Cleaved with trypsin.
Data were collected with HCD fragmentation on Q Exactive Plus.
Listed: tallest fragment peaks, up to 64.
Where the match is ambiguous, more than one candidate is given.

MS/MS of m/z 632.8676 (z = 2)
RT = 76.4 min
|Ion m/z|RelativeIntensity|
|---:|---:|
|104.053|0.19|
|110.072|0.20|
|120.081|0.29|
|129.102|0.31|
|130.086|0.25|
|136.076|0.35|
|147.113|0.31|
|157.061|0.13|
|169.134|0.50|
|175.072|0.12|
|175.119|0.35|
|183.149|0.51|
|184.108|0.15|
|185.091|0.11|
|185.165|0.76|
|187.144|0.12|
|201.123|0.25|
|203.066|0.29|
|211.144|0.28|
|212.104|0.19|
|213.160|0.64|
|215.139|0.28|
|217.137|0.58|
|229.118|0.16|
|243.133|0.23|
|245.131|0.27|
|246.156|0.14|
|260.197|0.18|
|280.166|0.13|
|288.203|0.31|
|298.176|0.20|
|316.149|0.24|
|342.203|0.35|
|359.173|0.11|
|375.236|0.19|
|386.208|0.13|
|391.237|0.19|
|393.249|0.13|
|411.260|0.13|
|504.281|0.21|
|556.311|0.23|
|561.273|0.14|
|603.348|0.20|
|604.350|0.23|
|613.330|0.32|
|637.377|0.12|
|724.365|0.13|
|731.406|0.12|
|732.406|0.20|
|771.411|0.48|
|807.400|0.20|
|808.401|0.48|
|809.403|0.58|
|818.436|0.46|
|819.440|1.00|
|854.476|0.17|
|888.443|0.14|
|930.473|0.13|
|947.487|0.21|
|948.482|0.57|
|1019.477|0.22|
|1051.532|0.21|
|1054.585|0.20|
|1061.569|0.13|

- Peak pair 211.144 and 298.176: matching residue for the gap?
  Peak-to-peak difference 87.032; matches serine (S), residue mass 87.032.

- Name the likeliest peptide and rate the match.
  1) PLSLIQGPPGTGK - 99%

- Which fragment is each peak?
  147.113 y(1)
556.311 y(6)
613.330 y(7)
854.476 y(9)
1054.585 y(11)
211.144 b(2)
298.176 b(3)
411.260 b(4)
129.102 y(1)-H2O
130.086 y(1)-NH3
724.365 y(8)-NH3
280.166 b(3)-H2O
393.249 b(4)-H2O
183.149 a(2)

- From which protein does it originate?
  Regulator of nonsense transcripts 1 (UPF1, Q92900), residues 497 to 509.

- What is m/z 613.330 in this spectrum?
  That's y(7) at m/z 613.330, in other words the last 7 residues (GPPGTGK), charge 1+.

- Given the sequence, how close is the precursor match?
  The m/z calculates to 632.8666, so the error is +1.5 ppm.